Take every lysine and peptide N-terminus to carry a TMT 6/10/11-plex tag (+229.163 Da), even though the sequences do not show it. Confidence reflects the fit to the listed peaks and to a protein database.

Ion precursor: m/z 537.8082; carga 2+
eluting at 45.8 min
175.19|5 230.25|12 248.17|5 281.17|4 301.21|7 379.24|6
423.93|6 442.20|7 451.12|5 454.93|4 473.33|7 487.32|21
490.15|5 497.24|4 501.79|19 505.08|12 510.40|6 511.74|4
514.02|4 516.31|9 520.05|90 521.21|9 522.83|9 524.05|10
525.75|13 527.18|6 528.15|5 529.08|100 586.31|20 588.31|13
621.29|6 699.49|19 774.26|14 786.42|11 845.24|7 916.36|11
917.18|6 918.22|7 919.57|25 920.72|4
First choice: AGEVLSNR
Certainty: 0.98
Modified residues: only the fixed ones | Calculated mass: 1073.6032 Da | Error: -1.3 ppm | Share of listed intensity explained: 39% | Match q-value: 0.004 | Measured neutral mass: 1073.602 Da | Residues the ladder does not order: G2-E3
Peak labels: 529.08: precursor-H2O++, 487.32: b3, 586.31: b4, 699.49: b5, 774.26: y7, 588.31: y5, 786.42: b6, 301.21: b1, 175.19: y1

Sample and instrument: The sample was digested using trypsin. MS2 spectra: CID, acquired on Orbitrap Fusion Lumos. Fragment tolerance: 0.5 m/z.